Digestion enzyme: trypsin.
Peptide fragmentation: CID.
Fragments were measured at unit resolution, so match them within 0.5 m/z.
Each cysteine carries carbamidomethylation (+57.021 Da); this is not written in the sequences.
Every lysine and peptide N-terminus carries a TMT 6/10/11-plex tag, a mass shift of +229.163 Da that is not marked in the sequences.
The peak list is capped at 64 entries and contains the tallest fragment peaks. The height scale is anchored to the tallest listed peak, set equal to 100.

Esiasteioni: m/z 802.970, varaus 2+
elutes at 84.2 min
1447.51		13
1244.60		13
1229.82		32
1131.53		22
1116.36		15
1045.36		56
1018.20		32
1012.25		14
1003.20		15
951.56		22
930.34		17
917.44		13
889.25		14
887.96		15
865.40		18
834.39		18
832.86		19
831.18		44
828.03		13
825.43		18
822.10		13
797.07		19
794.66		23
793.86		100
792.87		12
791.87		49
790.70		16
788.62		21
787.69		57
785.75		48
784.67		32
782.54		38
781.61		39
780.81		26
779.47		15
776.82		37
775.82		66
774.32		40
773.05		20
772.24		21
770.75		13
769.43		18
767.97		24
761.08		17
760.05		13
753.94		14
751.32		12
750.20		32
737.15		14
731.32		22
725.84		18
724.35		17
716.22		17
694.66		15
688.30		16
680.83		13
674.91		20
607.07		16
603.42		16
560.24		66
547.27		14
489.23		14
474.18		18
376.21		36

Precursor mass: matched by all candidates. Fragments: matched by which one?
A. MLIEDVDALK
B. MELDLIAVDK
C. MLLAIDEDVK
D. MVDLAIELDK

MLIEDVDALK, choice A.

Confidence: 99%
Matched peaks: 376.21 -> y1, 489.23 -> y2, 560.24 -> y3, 774.32 -> y5, 889.25 -> y6, 1018.20 -> y7, 1131.53 -> y8, 1244.60 -> y9, 474.18 -> b2, 716.22 -> b4, 831.18 -> b5, 930.34 -> b6, 1045.36 -> b7, 1116.36 -> b8, 688.30 -> a4, 793.86 -> precursor-H2O²⁺